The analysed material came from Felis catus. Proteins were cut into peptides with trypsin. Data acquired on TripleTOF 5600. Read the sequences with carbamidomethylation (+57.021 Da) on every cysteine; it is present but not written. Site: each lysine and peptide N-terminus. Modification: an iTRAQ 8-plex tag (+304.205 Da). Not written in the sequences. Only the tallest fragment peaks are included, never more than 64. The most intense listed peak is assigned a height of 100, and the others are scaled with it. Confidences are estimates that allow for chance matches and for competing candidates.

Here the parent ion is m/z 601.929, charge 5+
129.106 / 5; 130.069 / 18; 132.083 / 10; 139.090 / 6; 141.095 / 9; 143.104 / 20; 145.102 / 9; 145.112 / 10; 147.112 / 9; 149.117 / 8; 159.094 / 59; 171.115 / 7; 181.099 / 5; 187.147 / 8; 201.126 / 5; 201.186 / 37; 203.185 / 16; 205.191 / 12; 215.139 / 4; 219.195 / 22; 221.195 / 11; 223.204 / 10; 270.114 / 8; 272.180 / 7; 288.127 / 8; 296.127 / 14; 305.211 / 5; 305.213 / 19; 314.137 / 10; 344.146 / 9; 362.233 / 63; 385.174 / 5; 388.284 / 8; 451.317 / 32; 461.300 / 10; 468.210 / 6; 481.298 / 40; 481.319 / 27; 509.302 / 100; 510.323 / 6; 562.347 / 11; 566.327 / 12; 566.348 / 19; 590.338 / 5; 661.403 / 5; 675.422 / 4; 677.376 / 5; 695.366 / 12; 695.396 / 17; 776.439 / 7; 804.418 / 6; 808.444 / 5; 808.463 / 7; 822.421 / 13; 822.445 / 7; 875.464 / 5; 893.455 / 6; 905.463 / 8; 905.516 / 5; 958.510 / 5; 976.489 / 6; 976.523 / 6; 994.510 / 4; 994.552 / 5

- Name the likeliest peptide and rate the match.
  1. GFPTDATLDDIKEWLEDK (very strong)

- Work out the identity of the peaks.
  y1	451.317
y2	566.348
y3	695.396
y4	808.463
y5	994.552
b1	362.233
b2	509.302
b5	822.421
b6	893.455
b7	994.510
y3-H2O	677.376
y5-H2O	976.523
b5-H2O	804.418
b6-H2O	875.464
b7-H2O	976.489
internal TL	215.139
internal LDD	344.146
internal PTDA	385.174
internal KE	562.347
internal DDIK	776.439
immonium W	159.094
cleaved tag	305.211

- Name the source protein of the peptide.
  Small RNA binding exonuclease protection factor La (SSB, A0ABI7ZJN1), residues 117 to 134.